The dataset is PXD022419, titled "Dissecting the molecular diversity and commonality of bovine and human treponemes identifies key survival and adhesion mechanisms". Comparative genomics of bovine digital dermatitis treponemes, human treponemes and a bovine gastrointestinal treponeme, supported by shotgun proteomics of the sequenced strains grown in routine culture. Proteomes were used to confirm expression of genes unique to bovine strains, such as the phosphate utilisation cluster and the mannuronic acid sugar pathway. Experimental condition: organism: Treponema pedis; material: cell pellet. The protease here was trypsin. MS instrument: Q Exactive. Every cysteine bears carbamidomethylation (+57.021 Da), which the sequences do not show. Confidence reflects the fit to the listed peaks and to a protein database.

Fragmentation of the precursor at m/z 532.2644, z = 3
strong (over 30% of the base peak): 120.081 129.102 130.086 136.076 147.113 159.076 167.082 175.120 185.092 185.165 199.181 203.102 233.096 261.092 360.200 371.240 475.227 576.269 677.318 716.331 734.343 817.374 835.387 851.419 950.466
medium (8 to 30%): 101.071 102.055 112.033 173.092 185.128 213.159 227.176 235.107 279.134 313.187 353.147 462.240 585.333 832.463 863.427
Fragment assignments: a1 (102.06), int(TG) (159.08), int(AT) (173.09), y1 (175.12), int(TT-H2O) (185.09), int(IA) (185.13), int(II-CO) (199.18), int(TT) (203.10), int(II) (227.18), a2 (233.10), b2 (261.09), y3 (360.20), y4 (475.23), y5 (576.27), y6 (677.32), y7-H2O (716.33), y7 (734.34), y8-H2O (817.37), y8 (835.39)
Best hit: EMIIATTTGTTDANR - very high, 99%
Modified residues: none
Molecular formula: C64H111N19O26S
Monoisotopic mass: 1593.7668 Da
Explained intensity: 57%
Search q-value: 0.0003
Neutral mass: 1593.771 Da
Order not shown by the fragments: E1-M2, I3-T7, A13-N14